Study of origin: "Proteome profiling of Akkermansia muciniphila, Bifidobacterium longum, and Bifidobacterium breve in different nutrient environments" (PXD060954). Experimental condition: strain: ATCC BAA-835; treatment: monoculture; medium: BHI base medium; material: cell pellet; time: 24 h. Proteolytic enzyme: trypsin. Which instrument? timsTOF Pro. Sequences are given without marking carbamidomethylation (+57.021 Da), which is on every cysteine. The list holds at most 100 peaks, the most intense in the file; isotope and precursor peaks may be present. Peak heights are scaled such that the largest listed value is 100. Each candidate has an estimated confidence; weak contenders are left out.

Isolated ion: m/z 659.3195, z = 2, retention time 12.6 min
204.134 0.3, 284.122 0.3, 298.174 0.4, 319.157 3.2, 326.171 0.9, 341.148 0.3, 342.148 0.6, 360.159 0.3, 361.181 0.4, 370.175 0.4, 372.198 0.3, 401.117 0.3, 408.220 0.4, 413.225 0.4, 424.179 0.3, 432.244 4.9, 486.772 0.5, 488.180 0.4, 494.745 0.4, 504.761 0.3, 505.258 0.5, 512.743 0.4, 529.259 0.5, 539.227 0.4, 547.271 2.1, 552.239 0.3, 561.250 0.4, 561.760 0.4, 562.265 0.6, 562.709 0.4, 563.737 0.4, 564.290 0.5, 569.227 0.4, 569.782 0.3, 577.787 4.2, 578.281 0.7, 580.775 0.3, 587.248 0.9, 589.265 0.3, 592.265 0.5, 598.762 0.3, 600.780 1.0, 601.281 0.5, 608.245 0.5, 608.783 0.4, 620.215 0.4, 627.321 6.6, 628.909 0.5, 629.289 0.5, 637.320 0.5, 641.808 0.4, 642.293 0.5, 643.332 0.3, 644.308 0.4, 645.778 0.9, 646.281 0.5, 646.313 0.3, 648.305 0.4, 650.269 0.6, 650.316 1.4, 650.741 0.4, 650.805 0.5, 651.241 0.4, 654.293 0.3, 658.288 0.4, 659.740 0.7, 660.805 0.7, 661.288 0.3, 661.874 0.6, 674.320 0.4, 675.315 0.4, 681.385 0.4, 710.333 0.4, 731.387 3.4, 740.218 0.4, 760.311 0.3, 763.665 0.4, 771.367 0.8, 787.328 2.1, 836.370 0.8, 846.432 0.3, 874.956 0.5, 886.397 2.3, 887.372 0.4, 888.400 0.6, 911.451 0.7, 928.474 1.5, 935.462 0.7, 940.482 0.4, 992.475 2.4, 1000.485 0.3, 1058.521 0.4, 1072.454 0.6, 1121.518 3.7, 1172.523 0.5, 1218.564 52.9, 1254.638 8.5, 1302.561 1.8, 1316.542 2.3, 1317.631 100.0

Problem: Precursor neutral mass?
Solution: First m/z − 1.00728, then × 2: 1316.624 Da.

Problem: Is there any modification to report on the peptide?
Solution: Yes, the peptide bears oxidation on M6.

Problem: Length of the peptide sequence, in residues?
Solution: Length: 13 residues.

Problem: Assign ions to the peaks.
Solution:
319.157  y3
432.244  y4
547.271  y5
731.387  y7
935.462  y9
992.475  y10
1121.518  y11
561.250  y11²⁺
1218.564  y12
326.171  b3
587.248  b6
771.367  b8
886.397  b9
529.259  y5-H2O
643.332  y6-NH3
928.474  y10-CH4SO
600.780  y12-H2O²⁺
569.227  b6-H2O
298.174  a3
627.321  precursor-CH4SO²⁺
650.316  precursor-H2O²⁺
650.805  precursor-NH3²⁺
1317.631  precursor
284.122  internal PEG
488.180  internal PEGGM[Oxidation]
601.281  y12-H2O²⁺ iso1

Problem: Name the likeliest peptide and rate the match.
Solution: {"VPEGGM[Oxidation]AIDIGDK": "confident"}

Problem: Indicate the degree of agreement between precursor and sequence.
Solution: The calculated m/z equals 659.3214; accordingly, the error equals -2.9 ppm.

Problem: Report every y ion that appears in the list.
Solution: y3, y4, y5, y7, y9, y10, y11 and y12.

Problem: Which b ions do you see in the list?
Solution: b3, b6, b8 and b9.